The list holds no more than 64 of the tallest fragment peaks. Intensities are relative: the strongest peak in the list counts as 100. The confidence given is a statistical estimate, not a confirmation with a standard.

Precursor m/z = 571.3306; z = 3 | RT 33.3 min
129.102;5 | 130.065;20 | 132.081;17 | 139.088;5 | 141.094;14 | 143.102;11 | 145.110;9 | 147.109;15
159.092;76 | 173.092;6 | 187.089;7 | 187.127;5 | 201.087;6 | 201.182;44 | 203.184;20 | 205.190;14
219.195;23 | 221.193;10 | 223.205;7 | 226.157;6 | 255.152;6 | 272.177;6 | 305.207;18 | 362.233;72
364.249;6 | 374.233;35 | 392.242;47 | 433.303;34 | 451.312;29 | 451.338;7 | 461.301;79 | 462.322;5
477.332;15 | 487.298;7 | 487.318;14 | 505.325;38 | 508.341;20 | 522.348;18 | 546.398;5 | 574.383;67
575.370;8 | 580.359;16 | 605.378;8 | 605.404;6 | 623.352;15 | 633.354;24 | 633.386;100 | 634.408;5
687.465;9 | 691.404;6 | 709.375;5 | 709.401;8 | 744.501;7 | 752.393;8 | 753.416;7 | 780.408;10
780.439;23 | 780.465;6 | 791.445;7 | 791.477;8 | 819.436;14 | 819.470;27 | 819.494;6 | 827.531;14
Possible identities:
#1 [+304.2054]-SLQWIAEEK[+304.2054] | 0.99
Chemical formula: C64[13C]14H126N18[15N]2O22; Error: -3.9 ppm; Matched intensity: 40%; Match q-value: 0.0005; Protein: Large ribosomal subunit protein eL15 (rpl15e, A0A097QTP7); Species: Thermococcus eurythermalis
Fragment assignments:
m/z 633.386: b3
m/z 159.092: immonium W
m/z 392.242: b1
m/z 505.325: b2
m/z 433.303: y1-H2O
m/z 451.312: y1
m/z 819.470: b4
m/z 780.439: y4
m/z 305.207: intact tag
m/z 580.359: y2
m/z 477.332: a2
m/z 487.318: b2-H2O
m/z 791.477: a4
m/z 709.401: y3
m/z 364.249: a1
m/z 605.404: a3
m/z 691.404: y3-H2O
m/z 226.157: y1++

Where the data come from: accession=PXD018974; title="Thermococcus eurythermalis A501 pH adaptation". Sample origin: Thermococcus eurythermalis. Sample details: strain: A501; material: cells; medium: Thermococcales rich medium; time: mid-exponential phase; mixed conditions: pH 4, pH 7 (control), pH 9; genome: CP008887-CP008888. Proteins were proteolysed with trypsin. Instrument = TripleTOF 5600.